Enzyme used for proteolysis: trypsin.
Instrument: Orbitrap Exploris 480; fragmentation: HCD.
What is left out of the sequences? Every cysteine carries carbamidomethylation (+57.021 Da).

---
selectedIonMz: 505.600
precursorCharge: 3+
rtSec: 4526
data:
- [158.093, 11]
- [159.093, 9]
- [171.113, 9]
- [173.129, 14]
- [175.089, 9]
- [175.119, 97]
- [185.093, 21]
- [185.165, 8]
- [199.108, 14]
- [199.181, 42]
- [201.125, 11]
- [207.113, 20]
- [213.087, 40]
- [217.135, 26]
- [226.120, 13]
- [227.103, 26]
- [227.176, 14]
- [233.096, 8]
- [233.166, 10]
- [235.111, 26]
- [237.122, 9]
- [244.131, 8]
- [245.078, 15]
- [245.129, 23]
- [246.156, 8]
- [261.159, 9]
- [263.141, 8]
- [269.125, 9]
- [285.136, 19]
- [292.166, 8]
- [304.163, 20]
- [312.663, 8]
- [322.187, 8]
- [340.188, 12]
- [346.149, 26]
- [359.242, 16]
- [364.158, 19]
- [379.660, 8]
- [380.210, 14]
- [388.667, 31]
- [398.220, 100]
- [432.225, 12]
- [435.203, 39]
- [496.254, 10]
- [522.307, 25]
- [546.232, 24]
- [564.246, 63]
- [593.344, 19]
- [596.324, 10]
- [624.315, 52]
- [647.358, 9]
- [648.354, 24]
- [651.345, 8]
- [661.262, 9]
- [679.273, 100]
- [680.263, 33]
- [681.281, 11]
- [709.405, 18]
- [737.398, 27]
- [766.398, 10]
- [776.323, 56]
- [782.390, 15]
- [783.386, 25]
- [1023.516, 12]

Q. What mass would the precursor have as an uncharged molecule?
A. First m/z − 1.00728, then × 3: 1513.778 Da.

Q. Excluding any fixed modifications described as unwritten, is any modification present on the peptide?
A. No, none.

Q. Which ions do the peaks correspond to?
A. y1-NH3 at 158.093, a2 at 173.129, y1 at 175.119, b2 at 201.125, y2 at 246.156, b5(2+) at 304.163, y3 at 359.242, y4 at 522.307, y5 at 593.344, y9 at 1023.516

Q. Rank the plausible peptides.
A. VTYKDDLSAYLAR
Probability: 99%
Probable second peptide in the scan: LFHPELPDEMER (3+, m/z 504.91): b2 at 261.159, b3 at 398.220, y3 at 435.203, y4 at 564.246, b5 at 624.315, y5 at 679.273, b6 at 737.398, y6 at 776.323